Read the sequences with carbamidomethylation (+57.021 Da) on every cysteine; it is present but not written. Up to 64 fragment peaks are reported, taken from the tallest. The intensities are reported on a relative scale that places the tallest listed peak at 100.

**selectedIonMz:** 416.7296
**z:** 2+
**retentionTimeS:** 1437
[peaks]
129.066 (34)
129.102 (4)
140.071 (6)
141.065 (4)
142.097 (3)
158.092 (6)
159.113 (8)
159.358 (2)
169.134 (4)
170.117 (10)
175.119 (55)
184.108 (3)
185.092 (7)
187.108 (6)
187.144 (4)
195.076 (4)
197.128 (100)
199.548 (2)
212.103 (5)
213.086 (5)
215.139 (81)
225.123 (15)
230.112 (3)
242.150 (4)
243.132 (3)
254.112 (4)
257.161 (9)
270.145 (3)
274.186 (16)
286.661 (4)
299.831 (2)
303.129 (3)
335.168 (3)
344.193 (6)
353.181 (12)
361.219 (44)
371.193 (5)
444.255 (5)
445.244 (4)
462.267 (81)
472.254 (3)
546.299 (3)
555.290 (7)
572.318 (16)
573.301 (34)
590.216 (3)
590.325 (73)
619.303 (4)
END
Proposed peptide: EIQTSVR (80%)
Precursor neutral mass: 831.445 Da
Ion assignments:
* 175.12 = y1
* 274.19 = y2
* 361.22 = y3
* 462.27 = y4
* 590.33 = y5
* 243.13 = b2
* 371.19 = b3
* 158.09 = y1-NH3
* 257.16 = y2-NH3
* 344.19 = y3-NH3
* 444.26 = y4-H2O
* 445.24 = y4-NH3
* 572.32 = y5-H2O
* 573.30 = y5-NH3
* 286.66 = y5-H2O++
* 225.12 = b2-H2O
* 353.18 = b3-H2O
* 215.14 = a2
* 159.11 = int. SV-CO
* 187.11 = int. SV
* 212.10 = int. QT-H2O
* 230.11 = int. QT
* 242.15 = int. IQ

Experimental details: The protein sample was treated with trypsin for digestion. Instrument for these spectra: Q Exactive HF.